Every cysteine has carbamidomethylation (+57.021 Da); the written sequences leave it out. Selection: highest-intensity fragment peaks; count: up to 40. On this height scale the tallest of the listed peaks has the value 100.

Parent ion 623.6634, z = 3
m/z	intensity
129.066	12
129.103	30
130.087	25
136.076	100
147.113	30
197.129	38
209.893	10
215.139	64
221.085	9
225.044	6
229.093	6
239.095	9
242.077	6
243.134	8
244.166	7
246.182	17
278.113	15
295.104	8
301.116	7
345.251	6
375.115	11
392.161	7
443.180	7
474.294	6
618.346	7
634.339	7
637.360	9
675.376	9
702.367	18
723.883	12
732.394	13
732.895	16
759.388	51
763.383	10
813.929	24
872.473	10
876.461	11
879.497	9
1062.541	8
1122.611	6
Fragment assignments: 147.113 y1, 246.182 y2, 345.251 y3, 474.294 y4, 637.360 y5, 879.497 y7, 1122.611 y9, 618.346 y10²⁺, 675.376 y11²⁺, 732.394 y12²⁺, 813.929 y13²⁺, 243.134 b2, 129.103 y1-H2O, 130.087 y1-NH3, 723.883 y12-NH3²⁺, 215.139 a2, 229.093 int. NN, 278.113 int. YN, 136.076 immonium Y, 732.895 y12²⁺+i
Rank 1: EIYNNLDKNKYEVVK
Certainty: almost certain, 99%
Runners-up: none
Molecular formula: C84H133N21O27; Monoisotopic mass: 1867.9680 Da; Precursor mass error: +0.2 ppm; Cleavages seen: 11 of 14; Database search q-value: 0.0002; Species: Clostridioides difficile; Neutral mass: 1867.968 Da; Residues the ladder does not order: E1-I2, D7-K8, N9-K10
Probably co-isolated: GSDDLGPEDTLK (2+), giving 375.115 b4, 702.367 y6, 759.388 y7, 872.473 y8

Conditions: This sample is of Clostridioides difficile 630 origin. Proteolysis: trypsin. Fragment spectra were generated by HCD and measured on Q Exactive HF.